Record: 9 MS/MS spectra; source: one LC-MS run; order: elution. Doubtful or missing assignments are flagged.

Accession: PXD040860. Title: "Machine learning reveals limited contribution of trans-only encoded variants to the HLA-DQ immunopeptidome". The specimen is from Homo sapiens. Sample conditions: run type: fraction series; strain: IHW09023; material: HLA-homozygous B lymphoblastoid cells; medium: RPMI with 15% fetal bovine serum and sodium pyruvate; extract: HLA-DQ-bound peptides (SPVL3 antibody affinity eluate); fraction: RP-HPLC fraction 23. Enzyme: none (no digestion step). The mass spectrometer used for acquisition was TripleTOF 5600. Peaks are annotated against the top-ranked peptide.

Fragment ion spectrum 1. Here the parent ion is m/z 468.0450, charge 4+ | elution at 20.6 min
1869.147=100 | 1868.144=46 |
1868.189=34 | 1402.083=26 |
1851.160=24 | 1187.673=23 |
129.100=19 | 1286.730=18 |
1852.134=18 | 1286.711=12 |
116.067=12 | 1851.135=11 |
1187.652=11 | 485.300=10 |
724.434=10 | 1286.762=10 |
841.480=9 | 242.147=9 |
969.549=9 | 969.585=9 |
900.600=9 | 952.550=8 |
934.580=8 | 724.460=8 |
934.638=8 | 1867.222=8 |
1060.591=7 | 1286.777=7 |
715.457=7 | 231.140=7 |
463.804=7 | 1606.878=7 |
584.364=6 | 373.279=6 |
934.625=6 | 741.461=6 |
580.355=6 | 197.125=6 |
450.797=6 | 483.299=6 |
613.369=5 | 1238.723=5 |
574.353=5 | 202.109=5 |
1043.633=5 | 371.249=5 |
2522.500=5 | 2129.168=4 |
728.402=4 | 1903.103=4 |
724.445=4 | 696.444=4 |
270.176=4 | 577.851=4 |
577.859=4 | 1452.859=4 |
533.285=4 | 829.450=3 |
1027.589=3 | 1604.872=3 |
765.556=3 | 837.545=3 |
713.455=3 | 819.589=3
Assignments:
| m/z | ion |
|---|---|
| 715.457 | y6 |
| 900.600 | y8 +GK |
| 450.797 | y8++ |
| 741.461 | b6 |
| 371.249 | b6++ |
| 969.585 | b8 +LD |
| 485.300 | b8++ |
| 577.851 | b10++ +GK |
| 724.434 | b6-NH3 |
| 837.545 | b7-NH3 |
| 952.550 | b8-NH3 |
| 1238.723 | b11-NH3 |
| 463.804 | precursor-NH3++++ |
| 1869.147 | precursor |
Match: KIRTIELDGKTIKLQI (60%)
Observed mass: 1868.151 Da

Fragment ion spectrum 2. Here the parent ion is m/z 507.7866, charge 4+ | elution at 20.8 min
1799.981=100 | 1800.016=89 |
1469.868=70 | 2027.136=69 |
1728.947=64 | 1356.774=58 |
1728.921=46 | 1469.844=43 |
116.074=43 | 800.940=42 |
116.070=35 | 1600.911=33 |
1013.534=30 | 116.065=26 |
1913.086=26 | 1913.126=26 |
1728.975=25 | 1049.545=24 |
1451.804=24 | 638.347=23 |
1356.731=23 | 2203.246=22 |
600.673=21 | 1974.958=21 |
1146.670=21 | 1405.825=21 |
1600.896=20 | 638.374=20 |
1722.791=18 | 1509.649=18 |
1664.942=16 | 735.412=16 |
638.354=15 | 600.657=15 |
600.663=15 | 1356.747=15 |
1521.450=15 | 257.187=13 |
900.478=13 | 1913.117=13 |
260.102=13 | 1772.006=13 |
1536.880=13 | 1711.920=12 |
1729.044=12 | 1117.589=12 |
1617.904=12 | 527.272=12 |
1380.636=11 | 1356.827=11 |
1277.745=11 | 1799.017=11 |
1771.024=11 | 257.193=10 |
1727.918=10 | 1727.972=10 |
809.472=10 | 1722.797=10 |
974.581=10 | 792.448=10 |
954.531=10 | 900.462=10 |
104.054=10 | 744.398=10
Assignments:
| m/z | ion |
|---|---|
| 116.070 | y1 +P |
| 1356.747 | b12 |
| 1469.844 | b13 +L |
| 735.412 | b13++ |
| 1600.896 | b14 +M |
| 800.940 | b14++ |
| 1728.921 | b15 +Q |
| 1799.981 | b16 +A |
| 900.478 | b16++ |
| 600.663 | b16+++ |
| 1913.086 | b17 +L |
| 638.354 | b17+++ |
| 809.472 | b7-H2O |
| 1405.825 | b13-CH4SO |
| 1451.804 | b13-H2O |
| 1536.880 | b14-CH4SO |
| 792.448 | b14-NH3++ |
| 1664.942 | b15-CH4SO |
| 1711.920 | b15-NH3 |
| 104.054 | imm. M |
Match: KPVSKMRM[+15.9949]ATPLLMQALP (50%) / KPVSKM[+15.9949]RMATPLLMQALP (35%)
These differ only in where the modification sits.
Species: Homo sapiens
Observed mass: 2027.117 Da

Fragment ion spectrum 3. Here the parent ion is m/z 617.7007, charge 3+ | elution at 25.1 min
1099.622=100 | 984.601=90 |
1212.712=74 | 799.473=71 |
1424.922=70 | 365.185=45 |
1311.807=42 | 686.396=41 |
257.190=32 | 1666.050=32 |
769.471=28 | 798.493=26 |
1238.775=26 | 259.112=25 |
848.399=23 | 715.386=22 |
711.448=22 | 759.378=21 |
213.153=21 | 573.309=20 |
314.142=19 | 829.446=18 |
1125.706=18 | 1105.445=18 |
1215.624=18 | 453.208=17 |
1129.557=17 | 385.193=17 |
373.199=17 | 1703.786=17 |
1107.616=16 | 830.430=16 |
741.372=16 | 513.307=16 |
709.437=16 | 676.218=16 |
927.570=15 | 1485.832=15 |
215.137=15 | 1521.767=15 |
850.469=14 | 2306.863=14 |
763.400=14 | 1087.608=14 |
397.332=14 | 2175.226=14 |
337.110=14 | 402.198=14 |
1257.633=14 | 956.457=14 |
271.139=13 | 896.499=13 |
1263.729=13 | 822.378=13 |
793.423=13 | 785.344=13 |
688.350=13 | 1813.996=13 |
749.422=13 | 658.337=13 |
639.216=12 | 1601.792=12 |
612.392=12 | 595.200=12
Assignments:
| m/z | ion |
|---|---|
| 573.309 | y5 |
| 686.396 | y6 +L |
| 799.473 | y7 +L |
| 927.570 | y8 +K |
| 984.601 | y9 +G |
| 1099.622 | y10 +D |
| 1212.712 | y11 +L |
| 1311.807 | y12 +V |
| 769.471 | y14++ +IL |
| 1666.050 | y15 +Q |
| 314.142 | b3 +ANQ |
| 850.469 | b8-NH3 |
| 709.437 | b13-NH3++ |
Match: ANQILVLDGKLLRTEPA (99%)
PTMs: none
Backbone bonds with an ion: 10 of 16
Species: Homo sapiens
Observed mass: 1850.080 Da

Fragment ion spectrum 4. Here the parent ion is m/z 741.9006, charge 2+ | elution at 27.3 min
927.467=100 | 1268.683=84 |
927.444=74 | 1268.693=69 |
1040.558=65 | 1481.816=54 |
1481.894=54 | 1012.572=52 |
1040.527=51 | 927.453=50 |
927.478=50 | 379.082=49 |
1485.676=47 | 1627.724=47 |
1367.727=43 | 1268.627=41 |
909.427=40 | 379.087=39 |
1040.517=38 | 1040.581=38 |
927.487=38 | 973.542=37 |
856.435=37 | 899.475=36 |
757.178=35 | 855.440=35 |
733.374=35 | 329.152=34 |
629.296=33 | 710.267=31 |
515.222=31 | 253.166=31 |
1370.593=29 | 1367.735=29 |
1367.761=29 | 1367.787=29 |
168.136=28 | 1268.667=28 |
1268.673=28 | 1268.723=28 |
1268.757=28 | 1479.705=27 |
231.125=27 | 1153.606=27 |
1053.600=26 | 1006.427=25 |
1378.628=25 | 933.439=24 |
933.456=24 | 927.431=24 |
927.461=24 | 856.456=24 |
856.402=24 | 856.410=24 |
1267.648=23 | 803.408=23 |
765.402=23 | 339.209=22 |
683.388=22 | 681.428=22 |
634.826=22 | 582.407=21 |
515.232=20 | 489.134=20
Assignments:
| m/z | ion |
|---|---|
| 629.296 | b5 |
| 856.410 | b7 +NI |
| 927.453 | b8 +A |
| 1040.527 | b9 +I |
| 1153.606 | b10 +I |
| 1268.667 | b11 +D |
| 634.826 | b11++ |
| 1367.727 | b12 +V |
| 253.166 | b2-NH3 |
| 909.427 | b8-H2O |
| 733.374 | precursor-NH3++ |
Match: IREDDNIAIIDVP (99%)
PTMs: none
Backbone bonds with an ion: 7 of 12
Species: Homo sapiens
Observed mass: 1481.787 Da

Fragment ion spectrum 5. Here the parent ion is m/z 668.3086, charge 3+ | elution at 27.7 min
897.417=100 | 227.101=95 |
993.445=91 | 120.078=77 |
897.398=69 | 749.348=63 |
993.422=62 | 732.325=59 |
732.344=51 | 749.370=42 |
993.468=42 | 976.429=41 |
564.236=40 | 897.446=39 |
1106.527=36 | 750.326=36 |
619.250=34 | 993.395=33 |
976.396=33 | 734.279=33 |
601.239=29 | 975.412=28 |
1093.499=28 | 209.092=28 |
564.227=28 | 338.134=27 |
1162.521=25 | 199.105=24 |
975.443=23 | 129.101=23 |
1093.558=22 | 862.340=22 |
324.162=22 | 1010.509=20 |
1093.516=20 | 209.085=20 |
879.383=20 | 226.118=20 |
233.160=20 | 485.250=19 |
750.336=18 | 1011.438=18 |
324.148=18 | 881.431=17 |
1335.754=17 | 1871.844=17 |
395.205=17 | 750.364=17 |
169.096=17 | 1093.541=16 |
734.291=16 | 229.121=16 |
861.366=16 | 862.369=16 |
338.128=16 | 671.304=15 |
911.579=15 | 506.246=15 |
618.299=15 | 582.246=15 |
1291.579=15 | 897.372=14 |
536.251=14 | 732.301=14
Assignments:
| m/z | ion |
|---|---|
| 506.246 | y4 |
| 749.348 | y6 +DK |
| 993.422 | y8 +DE |
| 1106.527 | y9 +I |
| 227.101 | b2 +EP |
| 582.246 | b5 +EPE |
| 750.326 | b7 +PA |
| 897.398 | b8 +F |
| 1010.509 | b9 +I |
| 1871.844 | b16 |
| 861.366 | y7-NH3 |
| 975.412 | y8-H2O |
| 976.396 | y8-NH3 |
| 618.299 | y10-H2O++ |
| 209.092 | b2-H2O |
| 338.134 | b3-H2O |
| 564.227 | b5-H2O |
| 732.325 | b7-H2O |
| 879.383 | b8-H2O |
| 199.105 | a2 |
| 169.096 | int PA |
| 229.121 | int ID |
| 324.162 | int PEP |
| 120.078 | imm. F |
| 862.369 | y7-NH3 isotope |
Match: EPEPEPAFIDEDKMDQL (99%)
PTMs: none
Backbone bonds with an ion: 8 of 16
Species: Homo sapiens
Observed mass: 2001.904 Da

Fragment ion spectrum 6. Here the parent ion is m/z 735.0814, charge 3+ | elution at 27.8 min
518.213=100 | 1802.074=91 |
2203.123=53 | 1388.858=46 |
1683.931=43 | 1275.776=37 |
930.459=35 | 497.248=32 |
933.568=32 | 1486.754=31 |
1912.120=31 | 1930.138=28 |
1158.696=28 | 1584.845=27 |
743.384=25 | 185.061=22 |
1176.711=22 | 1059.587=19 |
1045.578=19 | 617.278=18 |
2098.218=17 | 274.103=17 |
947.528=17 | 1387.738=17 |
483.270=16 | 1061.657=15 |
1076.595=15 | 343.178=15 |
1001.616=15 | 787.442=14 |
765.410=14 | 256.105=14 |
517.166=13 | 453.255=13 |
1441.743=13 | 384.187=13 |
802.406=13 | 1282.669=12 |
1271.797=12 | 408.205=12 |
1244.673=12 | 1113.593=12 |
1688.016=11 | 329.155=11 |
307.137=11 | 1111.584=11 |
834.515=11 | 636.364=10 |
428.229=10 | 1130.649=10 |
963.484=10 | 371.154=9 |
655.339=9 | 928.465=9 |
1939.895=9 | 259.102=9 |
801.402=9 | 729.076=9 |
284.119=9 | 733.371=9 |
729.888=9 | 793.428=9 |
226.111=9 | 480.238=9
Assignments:
| m/z | ion |
|---|---|
| 933.568 | y8 |
| 1061.657 | y9 +K |
| 1176.711 | y10 +D |
| 1275.776 | y11 +V |
| 1388.858 | y12 +I |
| 1688.016 | y15 +SVI |
| 1802.074 | y16 +N |
| 1930.138 | y17 +Q |
| 274.103 | b3 +DSA |
| 928.465 | b9 |
| 1441.743 | b14 |
| 1158.696 | y10-H2O |
| 1912.120 | y17-H2O |
| 185.061 | b2-H2O |
| 256.105 | b3-H2O |
| 729.076 | precursor-H2O+++ |
Match: DSAQNSVIIVDKNGRLVYLV (90%)
PTMs: none
Backbone bonds with an ion: 9 of 19
Species: Homo sapiens
Observed mass: 2202.222 Da

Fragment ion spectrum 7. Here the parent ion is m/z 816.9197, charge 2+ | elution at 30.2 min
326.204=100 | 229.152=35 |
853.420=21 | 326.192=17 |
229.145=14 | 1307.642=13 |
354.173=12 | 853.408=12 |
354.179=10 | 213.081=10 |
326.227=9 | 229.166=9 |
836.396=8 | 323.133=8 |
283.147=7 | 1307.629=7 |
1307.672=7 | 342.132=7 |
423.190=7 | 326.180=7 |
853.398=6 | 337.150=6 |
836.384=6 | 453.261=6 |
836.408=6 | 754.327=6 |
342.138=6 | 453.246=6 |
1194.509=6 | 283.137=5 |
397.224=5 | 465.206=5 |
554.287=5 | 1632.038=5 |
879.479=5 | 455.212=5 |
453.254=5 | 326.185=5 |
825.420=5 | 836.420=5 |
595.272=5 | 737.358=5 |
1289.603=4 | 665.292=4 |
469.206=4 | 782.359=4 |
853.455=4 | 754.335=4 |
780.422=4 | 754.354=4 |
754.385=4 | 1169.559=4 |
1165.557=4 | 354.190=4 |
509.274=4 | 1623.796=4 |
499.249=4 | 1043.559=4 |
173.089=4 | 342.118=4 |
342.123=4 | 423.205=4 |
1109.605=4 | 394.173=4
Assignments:
| m/z | ion |
|---|---|
| 229.152 | y2 +PL |
| 326.204 | y3 +P |
| 780.422 | y7 |
| 879.479 | y8 +V |
| 754.335 | b8 |
| 853.408 | b9 +V |
| 1194.509 | b12 +PDE |
| 1307.629 | b13 +I |
| 665.292 | b7-H2O |
| 836.384 | b9-NH3 |
| 1289.603 | b13-H2O |
| 283.137 | int PNA |
| 342.132 | int PDE |
| 354.179 | int PNAA |
| 453.246 | int PNAAV |
| 455.212 | int PDEI |
Match: AAEEPNAAVPDEIPPL (90%)
PTMs: none
Backbone bonds with an ion: 5 of 15
Species: Homo sapiens
Observed mass: 1631.825 Da

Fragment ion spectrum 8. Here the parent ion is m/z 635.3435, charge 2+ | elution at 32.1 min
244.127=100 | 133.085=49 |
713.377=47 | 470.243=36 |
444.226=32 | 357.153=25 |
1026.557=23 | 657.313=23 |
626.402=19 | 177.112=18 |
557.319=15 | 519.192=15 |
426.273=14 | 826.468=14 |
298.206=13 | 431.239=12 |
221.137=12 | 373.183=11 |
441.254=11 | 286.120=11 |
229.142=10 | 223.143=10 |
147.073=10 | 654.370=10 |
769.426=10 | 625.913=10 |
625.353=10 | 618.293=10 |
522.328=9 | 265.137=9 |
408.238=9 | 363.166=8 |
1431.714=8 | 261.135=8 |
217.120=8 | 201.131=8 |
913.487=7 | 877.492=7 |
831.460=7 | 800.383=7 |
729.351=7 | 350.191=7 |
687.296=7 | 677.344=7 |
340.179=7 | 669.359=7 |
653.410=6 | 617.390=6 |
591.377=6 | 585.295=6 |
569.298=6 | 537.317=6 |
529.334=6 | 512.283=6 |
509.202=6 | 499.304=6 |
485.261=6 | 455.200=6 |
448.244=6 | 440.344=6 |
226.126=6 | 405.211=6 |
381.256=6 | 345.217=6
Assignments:
| m/z | ion |
|---|---|
| 147.073 | y1 +Q |
| 244.127 | y2 +P |
| 485.261 | y5 +GAL |
| 713.377 | y7 +PM |
| 826.468 | y8 +L |
| 373.183 | b3 +LMQ |
| 444.226 | b4 +A |
| 557.319 | b5 +L |
| 654.370 | b6 +P |
| 913.487 | b9 +MGA |
| 1026.557 | b10 +L |
| 340.179 | y3-NH3 |
| 286.120 | int PMG |
| 470.243 | int PMGAL |
Match: LMQALPMGALPQ (99%)
PTMs: none
Backbone bonds with an ion: 8 of 11
Species: Homo sapiens
Observed mass: 1268.672 Da

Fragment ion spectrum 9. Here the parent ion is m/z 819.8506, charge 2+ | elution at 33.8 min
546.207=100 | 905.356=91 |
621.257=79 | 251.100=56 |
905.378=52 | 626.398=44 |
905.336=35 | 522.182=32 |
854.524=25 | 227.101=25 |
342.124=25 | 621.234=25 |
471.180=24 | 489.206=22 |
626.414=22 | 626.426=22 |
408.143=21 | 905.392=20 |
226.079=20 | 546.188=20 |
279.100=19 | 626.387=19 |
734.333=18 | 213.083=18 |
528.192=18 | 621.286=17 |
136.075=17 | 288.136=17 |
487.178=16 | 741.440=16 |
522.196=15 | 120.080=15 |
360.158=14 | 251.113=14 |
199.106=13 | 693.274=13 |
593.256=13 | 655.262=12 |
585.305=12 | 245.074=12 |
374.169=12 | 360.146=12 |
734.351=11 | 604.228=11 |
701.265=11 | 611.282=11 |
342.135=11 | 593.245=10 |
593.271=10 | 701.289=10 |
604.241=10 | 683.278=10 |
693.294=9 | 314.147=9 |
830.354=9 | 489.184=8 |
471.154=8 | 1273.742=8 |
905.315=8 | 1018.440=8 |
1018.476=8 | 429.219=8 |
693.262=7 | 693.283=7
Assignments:
| m/z | ion |
|---|---|
| 546.207 | y5 |
| 693.274 | y6 +F |
| 905.356 | y8 +PD |
| 1018.440 | y9 +I |
| 279.100 | b2 +DY |
| 408.143 | b3 +E |
| 522.182 | b4 +N |
| 621.257 | b5 +V |
| 734.333 | b6 +I |
| 528.192 | y5-H2O |
| 604.228 | b5-NH3 |
| 251.100 | a2 |
| 593.256 | a5 |
| 342.135 | int PED |
| 360.158 | int PDF |
| 374.169 | int FPE |
| 471.180 | int PEDE |
| 489.206 | int DFPE |
| 701.289 | int PDFPED |
| 120.080 | imm. F |
| 136.075 | imm. Y |
Match: DYENVIPDFPEDEG (99%)
PTMs: none
Backbone bonds with an ion: 7 of 13
Species: Homo sapiens
Observed mass: 1637.687 Da